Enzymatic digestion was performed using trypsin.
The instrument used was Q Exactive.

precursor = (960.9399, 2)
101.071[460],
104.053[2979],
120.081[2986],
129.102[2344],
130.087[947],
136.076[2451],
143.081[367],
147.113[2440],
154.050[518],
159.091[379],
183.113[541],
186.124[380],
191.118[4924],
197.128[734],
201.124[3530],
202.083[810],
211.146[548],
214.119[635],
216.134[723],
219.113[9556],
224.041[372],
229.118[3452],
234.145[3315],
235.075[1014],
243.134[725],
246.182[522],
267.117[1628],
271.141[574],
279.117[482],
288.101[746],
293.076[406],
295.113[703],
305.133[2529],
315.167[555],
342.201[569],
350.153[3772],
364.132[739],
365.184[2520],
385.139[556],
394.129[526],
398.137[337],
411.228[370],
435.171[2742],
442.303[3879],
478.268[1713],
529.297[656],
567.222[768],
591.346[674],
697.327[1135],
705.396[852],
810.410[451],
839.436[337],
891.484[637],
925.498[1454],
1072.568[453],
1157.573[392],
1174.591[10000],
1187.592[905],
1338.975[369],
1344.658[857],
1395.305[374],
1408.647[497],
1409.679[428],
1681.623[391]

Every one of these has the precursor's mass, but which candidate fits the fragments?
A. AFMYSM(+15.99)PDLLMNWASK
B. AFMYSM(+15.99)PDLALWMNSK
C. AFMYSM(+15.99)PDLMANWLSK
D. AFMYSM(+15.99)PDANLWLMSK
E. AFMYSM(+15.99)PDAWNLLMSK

E
Matches (b and y ions) = 6 for A, 6 for B, 6 for C, 9 for D and 11 for E.

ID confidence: 0.99
Interpreted peaks: y1 147.113, y2 234.145, y3 365.184, y4 478.268, y5 591.346, y6 705.396, y7 891.484, y10 1174.591, y12 1408.647, b2 219.113, b3 350.153, y1-H2O 129.102, y1-NH3 130.087, y2-H2O 216.134, y10-NH3 1157.573, y12-CH4SO 1344.658, a2 191.118, int(SM(+15.99)) 235.075, int(MY-CO) 267.117, int(FM) 279.117, int(MY) 295.113, int(YSM(+15.99)) 398.137, int(PDAWNL) 697.327, immonium M 104.053, immonium F 120.081, immonium Y 136.076, immonium W 159.091